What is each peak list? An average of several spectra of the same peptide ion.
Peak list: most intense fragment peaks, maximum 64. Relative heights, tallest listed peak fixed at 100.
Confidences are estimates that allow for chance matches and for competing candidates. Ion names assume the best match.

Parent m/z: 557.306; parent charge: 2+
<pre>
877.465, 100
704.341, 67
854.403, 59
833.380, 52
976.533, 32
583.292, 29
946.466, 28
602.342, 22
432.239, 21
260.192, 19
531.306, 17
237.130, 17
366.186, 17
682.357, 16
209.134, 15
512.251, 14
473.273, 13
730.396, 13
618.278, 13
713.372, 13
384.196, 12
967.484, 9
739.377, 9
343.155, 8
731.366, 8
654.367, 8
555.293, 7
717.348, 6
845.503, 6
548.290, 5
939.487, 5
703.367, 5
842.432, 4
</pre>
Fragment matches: 260.192 is y2+ +IK, 432.239 is y4+ +GD, 531.306 is y5+ +V, 602.342 is y6+ +A, 730.396 is y7+ +Q, 877.465 is y8+ +F, 976.533 is y9+ +V, 237.130 is b2+ +HV, 384.196 is b3+ +F, 512.251 is b4+ +Q, 583.292 is b5+ +A, 682.357 is b6+ +V, 739.377 is b7+ +G, 854.403 is b8+ +D, 967.484 is b9+ +I, 713.372 is y7-NH3+, 366.186 is b3-H2O+, 209.134 is a2+, 555.293 is a5+, 654.367 is a6+, 939.487 is a9+, 548.290 is parent-H2O++, 343.155 is int(AVGD)
Ranking:
* HVFQAVGDIK (almost certain)
Calculated monoisotopic mass: 1112.5978 Da
Intensity explained: 70%
Bond coverage: 9 of 9

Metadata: The sample was sourced from Zea mays. Fragmented using CID.